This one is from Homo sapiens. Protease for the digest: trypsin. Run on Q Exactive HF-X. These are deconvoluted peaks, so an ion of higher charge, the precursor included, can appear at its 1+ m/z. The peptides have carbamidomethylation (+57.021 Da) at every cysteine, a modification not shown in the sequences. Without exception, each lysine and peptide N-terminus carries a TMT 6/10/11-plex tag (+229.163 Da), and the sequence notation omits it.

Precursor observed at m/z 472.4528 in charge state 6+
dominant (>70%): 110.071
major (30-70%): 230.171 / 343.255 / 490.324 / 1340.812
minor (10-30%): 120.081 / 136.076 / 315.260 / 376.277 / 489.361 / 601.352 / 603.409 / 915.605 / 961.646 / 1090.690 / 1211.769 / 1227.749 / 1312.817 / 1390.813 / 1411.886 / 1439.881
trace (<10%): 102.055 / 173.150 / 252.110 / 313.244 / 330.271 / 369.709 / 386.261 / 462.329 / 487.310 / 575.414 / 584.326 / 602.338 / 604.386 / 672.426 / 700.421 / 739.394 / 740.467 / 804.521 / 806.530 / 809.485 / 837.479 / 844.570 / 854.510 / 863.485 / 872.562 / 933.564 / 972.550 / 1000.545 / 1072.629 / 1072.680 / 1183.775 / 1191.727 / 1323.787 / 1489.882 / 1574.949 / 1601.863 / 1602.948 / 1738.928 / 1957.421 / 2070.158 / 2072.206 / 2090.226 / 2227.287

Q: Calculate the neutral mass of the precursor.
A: 2828.673 Da. Working: subtract the proton mass 1.00728 from the m/z, then multiply by 6.

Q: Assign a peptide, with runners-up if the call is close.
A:
  LFIHNKEVYHEKDIK | 99%

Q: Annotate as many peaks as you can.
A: 102.055 immonium E | 110.071 immonium H | 120.081 immonium F | 136.076 immonium Y | 230.171 cleaved tag | 252.110 HN internal | 315.260 a1 | 343.255 b1 | 376.277 y1 | 462.329 a2 | 487.310 KE internal | 489.361 y2 | 490.324 b2 | 575.414 a3 | 584.326 EKD-18 internal | 601.352 NKE internal | 602.338 EKD internal | 603.409 b3 | 604.386 y3 | 700.421 NKEV internal | 739.394 HEKD internal | 740.467 b4 | 837.479 b5-17 | 854.510 b5 | 961.646 y4 | 1072.680 y5-18 | 1090.690 y5 | 1183.775 a6 | 1211.769 b6 | 1227.749 y6 | 1312.817 a7 | 1323.787 b7-17 | 1340.812 b7 | 1390.813 y7 | 1411.886 a8 | 1439.881 b8 | 1489.882 y8 | 1574.949 a9 | 1602.948 b9 | 2072.206 y11-18 | 2090.226 y11 | 2227.287 y12